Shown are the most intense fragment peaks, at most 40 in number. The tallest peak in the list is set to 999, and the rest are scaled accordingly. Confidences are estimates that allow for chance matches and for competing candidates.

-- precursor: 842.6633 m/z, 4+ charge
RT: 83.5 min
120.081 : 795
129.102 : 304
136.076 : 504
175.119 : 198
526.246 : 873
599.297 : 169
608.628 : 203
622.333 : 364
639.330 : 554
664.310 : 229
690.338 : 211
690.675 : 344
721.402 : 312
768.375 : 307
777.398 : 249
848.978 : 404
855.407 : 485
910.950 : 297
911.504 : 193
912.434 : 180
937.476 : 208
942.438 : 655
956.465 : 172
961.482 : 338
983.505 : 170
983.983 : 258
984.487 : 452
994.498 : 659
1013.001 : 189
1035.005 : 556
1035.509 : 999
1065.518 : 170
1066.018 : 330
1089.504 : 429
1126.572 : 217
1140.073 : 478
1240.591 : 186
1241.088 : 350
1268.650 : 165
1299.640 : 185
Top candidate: KIYKDQMEYMLQNHVFPLFSSELGYMR - 0.90
Mods: none | Molecular formula: C154H231N37O42S3 | Calculated mass: 3366.6239 Da | Precursor error: +0.0 ppm | Explained intensity: 55% | Backbone bonds with an ion: 9 of 26 | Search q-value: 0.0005 | Species: Homo sapiens | Neutral mass: 3366.624 Da | Order not shown by the fragments: K1-V15, P17-L18, G24-M26
Matched peaks: 175.119 (y1), 526.246 (y4), 639.330 (y5), 768.375 (y6), 855.407 (y7), 942.438 (y8), 1089.504 (y9), 1299.640 (y11), 961.482 (b15^2), 1035.005 (b16^2), 690.338 (b16^3), 1140.073 (b18^2), 120.081 (imm(F)), 136.076 (imm(Y)), 690.675 (b16^3 13C), 1035.509 (b16^2 13C)

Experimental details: The sample comes from Homo sapiens. Recorded for this sample: strain: U2OS; material: cells; genotype: overexpression of TMEM55B-GFP; extract: GFP immunoprecipitation, gel bands. Proteins were proteolysed with trypsin. Instrument = Orbitrap Fusion Lumos; fragmentation = HCD.